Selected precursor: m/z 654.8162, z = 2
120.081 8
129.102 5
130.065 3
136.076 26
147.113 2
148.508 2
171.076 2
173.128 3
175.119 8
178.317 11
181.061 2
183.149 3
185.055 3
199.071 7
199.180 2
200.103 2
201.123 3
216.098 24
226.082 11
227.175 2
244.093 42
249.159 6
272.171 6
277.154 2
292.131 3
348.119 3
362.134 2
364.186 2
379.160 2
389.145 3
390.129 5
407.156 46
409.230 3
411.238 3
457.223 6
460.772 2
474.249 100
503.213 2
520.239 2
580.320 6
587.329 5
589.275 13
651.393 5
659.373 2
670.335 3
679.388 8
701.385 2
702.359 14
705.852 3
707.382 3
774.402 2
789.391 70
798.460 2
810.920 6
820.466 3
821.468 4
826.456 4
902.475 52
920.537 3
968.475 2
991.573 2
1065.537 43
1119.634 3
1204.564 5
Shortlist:
  NEYLSLDPAMR | 99%
Modified residues: none
Molecular formula: C56H89N15O19S
Explained intensity: 77%
Cleavages seen: 7 of 10
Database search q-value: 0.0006
Stretches of unproven order: N1-E2, P8-M10
Peak annotations: [(175.119, "y1"), (474.249, "y4"), (589.275, "y5"), (702.359, "y6"), (789.391, "y7"), (902.475, "y8"), (1065.537, "y9"), (244.093, "b2"), (407.156, "b3"), (520.239, "b4"), (457.223, "y4-NH3"), (226.082, "b2-H2O"), (389.145, "b3-H2O"), (390.129, "b3-NH3"), (503.213, "b4-NH3"), (216.098, "a2"), (379.160, "a3"), (173.128, "int(LS-CO)"), (201.123, "int(LS)"), (249.159, "int(YL-CO)"), (277.154, "int(YL)"), (364.186, "int(YLS)"), (136.076, "Imm-Y")]

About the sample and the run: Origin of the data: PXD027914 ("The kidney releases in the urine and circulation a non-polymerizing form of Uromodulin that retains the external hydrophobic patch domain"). Conditions of this sample: organism: Homo sapiens; method: Orbitrap Fusion Lumos, trypsin digest, EThcD. The digest was prepared with trypsin. Method used for fragmentation: HCD.